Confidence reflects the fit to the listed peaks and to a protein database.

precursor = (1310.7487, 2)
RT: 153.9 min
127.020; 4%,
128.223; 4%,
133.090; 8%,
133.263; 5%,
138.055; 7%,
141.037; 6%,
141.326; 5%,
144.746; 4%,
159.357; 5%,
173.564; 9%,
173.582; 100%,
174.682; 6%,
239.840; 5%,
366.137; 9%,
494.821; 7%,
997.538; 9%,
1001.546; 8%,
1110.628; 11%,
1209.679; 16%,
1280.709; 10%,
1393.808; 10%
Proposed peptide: MDGVSTAILLLLLAVISLSLTFSSR (0.90)
Modified residues: none
Elemental formula: C119H206N28O35S
Monoisotopic mass: 2619.4921 Da
Precursor mass error: -3.5 ppm
Cleavages seen: 6 of 24
Measured neutral mass: 2619.483 Da
Explained peaks: 997.538 [y9] | 1110.628 [y10] | 1209.679 [y11] | 1280.709 [y12] | 1393.808 [y13] | 1001.546 [b10]

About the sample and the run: The sample was prepared from Mus musculus. Sample details: material: lacrimal gland; strain: BALB/c; health: healthy control; time: 38 weeks of age; extract: urea lysate, S-Trap tryptic digest. The digestion used trypsin. Spectra from Orbitrap Fusion ETD, fragmentation method HCD.